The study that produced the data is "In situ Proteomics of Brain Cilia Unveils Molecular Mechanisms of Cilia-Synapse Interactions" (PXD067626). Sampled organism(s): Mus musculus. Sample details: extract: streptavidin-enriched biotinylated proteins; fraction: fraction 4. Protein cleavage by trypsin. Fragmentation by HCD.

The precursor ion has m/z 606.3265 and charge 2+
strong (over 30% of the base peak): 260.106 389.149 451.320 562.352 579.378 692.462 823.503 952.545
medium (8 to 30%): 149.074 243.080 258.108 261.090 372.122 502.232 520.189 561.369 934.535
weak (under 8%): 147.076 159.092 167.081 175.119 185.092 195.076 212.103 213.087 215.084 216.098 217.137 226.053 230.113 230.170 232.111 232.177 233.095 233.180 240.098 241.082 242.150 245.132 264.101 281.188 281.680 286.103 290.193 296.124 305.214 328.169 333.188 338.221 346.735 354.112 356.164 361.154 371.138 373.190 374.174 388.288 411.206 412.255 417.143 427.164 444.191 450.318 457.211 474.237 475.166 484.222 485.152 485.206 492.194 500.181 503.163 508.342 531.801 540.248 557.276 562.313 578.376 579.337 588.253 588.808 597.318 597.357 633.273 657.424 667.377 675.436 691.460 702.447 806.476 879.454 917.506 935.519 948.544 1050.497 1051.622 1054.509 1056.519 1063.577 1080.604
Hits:
  MQEMLQK[TMTpro]	firm
PTMs: a TMTpro tag on K7
Backbone bonds with an ion: 6 of 6
Protein match: Septin-5 (Septin5, Q9Z2Q6)
Species: Mus musculus
Peak identities:
* 217.137 = internal ML-CO
* 230.113 = internal QE-CO
* 232.111 = a_2
* 233.095 = internal EM-CO
* 240.098 = internal QE-H2O
* 242.150 = internal LQ
* 243.080 = b_2-NH3
* 245.132 = internal ML
* 258.108 = internal QE
* 260.106 = b_2
* 261.090 = internal EM
* 305.214 = whole tag
* 356.164 = internal EML-H2O
* 361.154 = a_3
* 371.138 = b_3-H2O
* 372.122 = b_3-NH3
* 373.190 = internal MLQ
* 374.174 = internal EML
* 389.149 = b_3
* 412.255 = y_4++
* 451.320 = y_1
* 492.194 = a_4
* 502.232 = internal QEML
* 503.163 = b_4-NH3
* 520.189 = b_4
* 531.801 = y_6-H2O++
* 561.369 = y_2-H2O
* 562.352 = y_2-NH3
* 579.378 = y_2
* 597.318 = precursor-H2O++
* 633.273 = b_5
* 675.436 = y_3-NH3
* 692.462 = y_3
* 806.476 = y_4-NH3
* 823.503 = y_4
* 934.535 = y_5-H2O
* 935.519 = y_5-NH3
* 952.545 = y_5
* 1063.577 = y_6-NH3
* 1080.604 = y_6